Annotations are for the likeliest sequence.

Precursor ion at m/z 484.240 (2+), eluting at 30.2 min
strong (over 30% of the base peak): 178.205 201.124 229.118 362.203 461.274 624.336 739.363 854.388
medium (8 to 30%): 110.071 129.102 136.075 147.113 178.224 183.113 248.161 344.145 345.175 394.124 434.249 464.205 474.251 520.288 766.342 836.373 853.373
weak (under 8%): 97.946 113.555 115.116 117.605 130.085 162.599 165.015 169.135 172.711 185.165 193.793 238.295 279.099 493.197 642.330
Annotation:
| m/z | ion |
|---|---|
| 854.388 | y7 |
| 739.363 | y6 |
| 201.124 | a2 |
| 362.203 | y3 |
| 624.336 | y5 |
| 461.274 | y4 |
| 229.118 | b2 |
| 136.075 | Y immonium |
| 129.102 | y1-H2O |
| 836.373 | y7-H2O |
| 248.161 | y2 |
| 344.145 | b3 |
| 394.124 | internal DDY |
| 147.113 | y1 |
| 345.175 | y3-NH3 |
| 493.197 | internal DDYV |
| 279.099 | internal DY |
| 130.085 | y1-NH3 |
ID: LDDYVNTK
Estimated probability: 0.99
Next best: none close
Calculated mass: 966.4658 Da
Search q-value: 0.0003
From protein: Plasminogen (PLG, P12545)
Protein positions: 22-29
Organism: Macaca mulatta
Measured neutral mass: 966.465 Da

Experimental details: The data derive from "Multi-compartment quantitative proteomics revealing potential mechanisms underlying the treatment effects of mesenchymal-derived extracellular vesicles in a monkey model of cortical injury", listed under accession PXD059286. Species sampled: Macaca mulatta. Conditions of this sample: material: depleted plasma; health: cortical injury of primary motor cortex; time: 14 days after injury (before second infusion). Proteins were cut into peptides with trypsin. The instrument in this experiment was Orbitrap Fusion Lumos; ions were fragmented by HCD.